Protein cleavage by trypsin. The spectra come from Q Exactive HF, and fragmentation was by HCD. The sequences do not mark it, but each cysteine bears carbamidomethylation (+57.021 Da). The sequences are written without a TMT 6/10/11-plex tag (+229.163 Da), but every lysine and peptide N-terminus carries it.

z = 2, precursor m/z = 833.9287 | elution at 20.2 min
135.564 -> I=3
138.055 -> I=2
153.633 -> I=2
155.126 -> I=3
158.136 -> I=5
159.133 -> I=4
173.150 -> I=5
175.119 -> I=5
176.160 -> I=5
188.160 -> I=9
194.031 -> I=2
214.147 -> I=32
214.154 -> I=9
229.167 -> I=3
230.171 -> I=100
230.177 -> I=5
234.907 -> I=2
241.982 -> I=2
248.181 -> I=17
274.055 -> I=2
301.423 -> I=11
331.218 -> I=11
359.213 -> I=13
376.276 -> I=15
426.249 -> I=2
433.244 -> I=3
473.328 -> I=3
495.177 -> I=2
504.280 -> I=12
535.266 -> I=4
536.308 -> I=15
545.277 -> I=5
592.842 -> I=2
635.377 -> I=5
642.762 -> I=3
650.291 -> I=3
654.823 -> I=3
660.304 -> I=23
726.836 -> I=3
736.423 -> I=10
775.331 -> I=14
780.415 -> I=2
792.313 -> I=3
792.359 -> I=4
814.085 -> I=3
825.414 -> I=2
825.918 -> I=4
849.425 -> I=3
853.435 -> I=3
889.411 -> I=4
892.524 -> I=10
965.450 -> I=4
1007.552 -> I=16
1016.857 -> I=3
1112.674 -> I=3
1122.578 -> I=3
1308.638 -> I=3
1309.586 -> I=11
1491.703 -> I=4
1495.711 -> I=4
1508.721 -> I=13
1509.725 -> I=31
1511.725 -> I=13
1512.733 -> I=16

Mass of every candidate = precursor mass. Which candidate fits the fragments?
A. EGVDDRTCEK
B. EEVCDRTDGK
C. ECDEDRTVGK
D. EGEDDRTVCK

EGEDDRTVCK, option D. Matches (b and y ions) = 4 for A, 4 for B, 4 for C and 14 for D.

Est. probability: 99%
Peaks accounted for: intact tag = 230.17 | a1 = 331.22 | b1 = 359.21 | y1 = 376.28 | y6++ = 504.28 | y2 = 536.31 | b3 = 545.28 | y3 = 635.38 | y9++ = 654.82 | b4 = 660.30 | y4 = 736.42 | b5 = 775.33 | parent-NH3++ = 825.41 | parent-NH3++ 13C = 825.92 | y5 = 892.52 | y6 = 1007.55 | y7 = 1122.58 | y9 = 1308.64